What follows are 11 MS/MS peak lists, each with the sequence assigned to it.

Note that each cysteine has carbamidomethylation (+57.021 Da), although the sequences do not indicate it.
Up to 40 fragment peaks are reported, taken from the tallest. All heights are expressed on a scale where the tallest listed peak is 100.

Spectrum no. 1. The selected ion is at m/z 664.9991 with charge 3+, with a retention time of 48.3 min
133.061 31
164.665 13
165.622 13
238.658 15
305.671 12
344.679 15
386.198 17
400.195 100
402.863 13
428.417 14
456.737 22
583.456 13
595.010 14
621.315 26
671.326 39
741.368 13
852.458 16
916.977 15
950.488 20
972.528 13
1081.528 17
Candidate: DRVYHQLMGHRPQLEN (good, 90%)
Fragment assignments: y1 = 133.061; b6^2+ = 400.195; b7^2+ = 456.737; b5 = 671.326; y8 = 950.488; y9 = 1081.528

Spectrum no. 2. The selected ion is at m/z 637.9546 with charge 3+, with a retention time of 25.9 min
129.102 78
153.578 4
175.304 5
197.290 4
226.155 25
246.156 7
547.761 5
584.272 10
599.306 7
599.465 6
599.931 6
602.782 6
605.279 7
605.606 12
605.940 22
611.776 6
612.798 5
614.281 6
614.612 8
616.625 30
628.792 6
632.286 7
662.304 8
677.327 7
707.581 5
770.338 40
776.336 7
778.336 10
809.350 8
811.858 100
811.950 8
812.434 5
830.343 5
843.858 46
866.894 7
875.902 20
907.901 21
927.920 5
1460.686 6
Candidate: PKM[+15.9949]SETERQSMESERA (good, 90%)
Fragment assignments: b2 = 226.155; y2 = 246.156; y10-H2O^2+ = 602.782; y15^3+ = 605.606; y15^3+ isotope = 605.940; y10^2+ = 611.776; precursor-CH4SO^3+ = 616.625; precursor-NH3^3+ = 632.286; y11^2+ = 662.304; y13^2+ = 770.338; y7 = 809.350; y14-CH4SO^2+ = 811.858; y14^2+ = 843.858; y15-CH4SO^2+ = 875.902; y15^2+ = 907.901

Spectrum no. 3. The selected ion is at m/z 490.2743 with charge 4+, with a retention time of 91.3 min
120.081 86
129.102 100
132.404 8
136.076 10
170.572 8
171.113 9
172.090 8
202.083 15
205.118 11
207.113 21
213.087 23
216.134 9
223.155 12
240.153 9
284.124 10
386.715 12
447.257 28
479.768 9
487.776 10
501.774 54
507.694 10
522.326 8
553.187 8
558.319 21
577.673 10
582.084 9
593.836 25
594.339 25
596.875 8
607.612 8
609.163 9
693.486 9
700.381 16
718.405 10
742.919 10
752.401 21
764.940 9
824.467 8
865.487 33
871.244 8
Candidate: FSKEFLIHIAPDLKNSV (good, 90%)
Fragment assignments: imm. F = 120.081; internal NS = 202.083; y2 = 205.118; a2 = 207.113; internal PD = 213.087; internal SK = 216.134; internal APD = 284.124; y7^2+ = 386.715; y4 = 447.257; b8^2+ = 501.774; b9^2+ = 558.319; b10^2+ = 593.836; b10^2+ isotope = 594.339; b6 = 752.401; b7 = 865.487

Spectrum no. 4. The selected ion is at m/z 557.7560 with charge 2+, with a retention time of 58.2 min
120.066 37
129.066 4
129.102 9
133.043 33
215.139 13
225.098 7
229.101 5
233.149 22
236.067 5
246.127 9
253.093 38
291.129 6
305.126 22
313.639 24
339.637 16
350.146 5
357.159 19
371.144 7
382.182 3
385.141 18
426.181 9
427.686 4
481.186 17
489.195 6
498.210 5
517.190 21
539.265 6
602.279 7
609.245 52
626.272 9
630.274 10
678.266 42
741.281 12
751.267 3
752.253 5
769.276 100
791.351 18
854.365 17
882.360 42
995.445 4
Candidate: DHPMQCILT (firm, 99%)
Fragment assignments: y1 = 120.066; imm. C(cam) = 133.043; y2-H2O = 215.139; a2 = 225.098; internal PM = 229.101; y2 = 233.149; b2 = 253.093; b5^2+ = 305.126; b3 = 350.146; internal PMQ = 357.159; b6^2+ = 385.141; b4 = 481.186; internal PMQC = 517.190; b5 = 609.245; internal PMQCI = 630.274; a6 = 741.281; b6-H2O = 751.267; b6-NH3 = 752.253; b6 = 769.276; a7 = 854.365; b7 = 882.360; b8 = 995.445

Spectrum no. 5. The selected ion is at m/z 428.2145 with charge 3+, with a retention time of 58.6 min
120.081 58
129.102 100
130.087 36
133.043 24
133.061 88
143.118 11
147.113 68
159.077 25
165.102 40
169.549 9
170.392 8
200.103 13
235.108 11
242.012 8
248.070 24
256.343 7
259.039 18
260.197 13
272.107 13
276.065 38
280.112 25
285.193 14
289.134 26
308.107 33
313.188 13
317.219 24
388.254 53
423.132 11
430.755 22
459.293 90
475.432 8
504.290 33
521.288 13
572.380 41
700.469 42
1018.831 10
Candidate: DCFCKIAAGIK (firm, 99%)
Fragment assignments: imm. F = 120.081; y1-H2O = 129.102; y1-NH3 = 130.087; imm. C(cam) = 133.043; y1 = 147.113; internal AAG = 200.103; a2 = 248.070; y2 = 260.197; b2 = 276.065; internal CF-CO = 280.112; internal CK = 289.134; internal CF = 308.107; internal IAAG = 313.188; y3 = 317.219; y4 = 388.254; b3 = 423.132; y8^2+ = 430.755; y5 = 459.293; y9^2+ = 504.290; y6 = 572.380; y7 = 700.469

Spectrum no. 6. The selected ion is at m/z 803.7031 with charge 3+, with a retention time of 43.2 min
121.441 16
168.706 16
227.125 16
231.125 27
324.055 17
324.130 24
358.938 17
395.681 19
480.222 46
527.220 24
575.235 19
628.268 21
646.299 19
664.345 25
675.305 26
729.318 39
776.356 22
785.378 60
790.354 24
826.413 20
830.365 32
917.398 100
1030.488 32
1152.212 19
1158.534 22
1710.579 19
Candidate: EGHPAGPGSVSSSTGAISTTTGHQEG (good, 90%)
Fragment assignments: b3 = 324.130; b9^2+ = 395.681; y5 = 527.220; y6 = 628.268; b7 = 646.299; y7 = 729.318; b9 = 790.354; y8 = 830.365; y9 = 917.398; y10 = 1030.488; y12 = 1158.534

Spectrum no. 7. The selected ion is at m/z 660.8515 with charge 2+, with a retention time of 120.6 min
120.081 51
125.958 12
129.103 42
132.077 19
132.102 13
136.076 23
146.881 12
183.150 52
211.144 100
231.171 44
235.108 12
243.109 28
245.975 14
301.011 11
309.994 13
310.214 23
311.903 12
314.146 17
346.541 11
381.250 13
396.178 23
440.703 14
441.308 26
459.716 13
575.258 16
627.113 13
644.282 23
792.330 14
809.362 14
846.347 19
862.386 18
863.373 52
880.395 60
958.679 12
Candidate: NQANFSFAPLVL (firm, 99%)
Fragment assignments: imm. F = 120.081; y1 = 132.102; internal PL-CO = 183.150; internal PL = 211.144; y2 = 231.171; internal FS = 235.108; b2 = 243.109; internal PLV = 310.214; b3 = 314.146; internal APLV = 381.250; y4 = 441.308; b5 = 575.258; b6-H2O = 644.282; b7-NH3 = 792.330; b7 = 809.362; b8-H2O = 862.386; b8-NH3 = 863.373; b8 = 880.395

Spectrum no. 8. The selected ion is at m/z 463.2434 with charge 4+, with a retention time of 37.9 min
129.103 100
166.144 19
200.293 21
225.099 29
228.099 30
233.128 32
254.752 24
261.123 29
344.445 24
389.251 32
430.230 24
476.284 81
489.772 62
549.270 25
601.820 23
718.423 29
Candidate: DGTKFVSHPYNKSIRT (good, 90%)
Fragment assignments: internal SH = 225.099; internal PY-CO = 233.128; internal PY = 261.123; y3 = 389.251; y4 = 476.284; y8^2+ = 489.772; b5 = 549.270; y10^2+ = 601.820; y6 = 718.423

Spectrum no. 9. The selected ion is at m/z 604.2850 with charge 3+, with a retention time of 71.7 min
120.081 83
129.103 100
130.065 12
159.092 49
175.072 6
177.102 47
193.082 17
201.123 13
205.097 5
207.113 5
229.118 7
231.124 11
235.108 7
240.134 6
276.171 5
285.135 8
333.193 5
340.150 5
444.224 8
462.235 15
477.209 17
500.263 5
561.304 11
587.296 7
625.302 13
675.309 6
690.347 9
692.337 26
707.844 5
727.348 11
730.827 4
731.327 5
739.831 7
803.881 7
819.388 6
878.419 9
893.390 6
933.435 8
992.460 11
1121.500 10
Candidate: GFKEVEENWSKHFSS (firm, 99%)
Fragment assignments: imm. F = 120.081; imm. W = 159.092; y2-H2O = 175.072; a2 = 177.102; y2 = 193.082; internal EV-CO = 201.123; b2 = 205.097; internal FS-CO = 207.113; internal EV = 229.118; internal FS = 235.108; internal FK = 276.171; internal HF = 285.135; b3 = 333.193; y3 = 340.150; b4-H2O = 444.224; b4 = 462.235; y4 = 477.209; internal SKHF = 500.263; b5 = 561.304; y5-H2O = 587.296; y11^2+ = 675.309; b6 = 690.347; y6 = 692.337; b12-H2O^2+ = 727.348; y12-H2O^2+ = 730.827; y12-H2O^2+ isotope = 731.327; y12^2+ = 739.831; y13^2+ = 803.881; b7 = 819.388; y7 = 878.419; b8 = 933.435; y8 = 992.460; y9 = 1121.500

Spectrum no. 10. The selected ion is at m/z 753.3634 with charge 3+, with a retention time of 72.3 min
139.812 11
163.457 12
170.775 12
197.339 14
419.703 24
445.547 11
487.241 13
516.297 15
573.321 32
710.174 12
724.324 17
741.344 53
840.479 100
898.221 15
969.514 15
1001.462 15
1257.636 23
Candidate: QGRMPGNPYSSNEPGIGPLMR (good, 90%)
Fragment assignments: b8^2+ = 419.703; y4 = 516.297; y5 = 573.321; b7-NH3 = 724.324; b7 = 741.344; y8 = 840.479; y9 = 969.514; b9 = 1001.462; y12 = 1257.636

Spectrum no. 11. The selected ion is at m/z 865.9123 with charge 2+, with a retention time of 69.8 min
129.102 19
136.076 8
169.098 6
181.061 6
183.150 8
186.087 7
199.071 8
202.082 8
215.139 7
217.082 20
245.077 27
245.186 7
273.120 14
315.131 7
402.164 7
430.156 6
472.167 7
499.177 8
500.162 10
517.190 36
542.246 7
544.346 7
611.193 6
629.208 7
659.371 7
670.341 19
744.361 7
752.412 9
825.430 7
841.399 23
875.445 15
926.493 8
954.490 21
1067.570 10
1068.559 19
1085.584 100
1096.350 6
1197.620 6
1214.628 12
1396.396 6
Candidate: DESNAEPLSEDKGNLL (good, 90%)
Fragment assignments: internal NA = 186.087; internal SN = 202.082; a2 = 217.082; b2 = 245.077; y2 = 245.186; internal SNA = 273.120; internal NAE = 315.131; internal ESNA = 402.164; b5-H2O = 499.177; b5-NH3 = 500.162; b5 = 517.190; internal PLSED = 542.246; y5 = 544.346; b6-NH3 = 629.208; y6 = 659.371; internal PLSEDK = 670.341; y8 = 875.445; y10-H2O = 1067.570; y10-NH3 = 1068.559; y10 = 1085.584; y11 = 1214.628

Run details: Proteins were cut into peptides with Asp-N. Spectra were recorded on Orbitrap Exploris 480 using HCD fragmentation.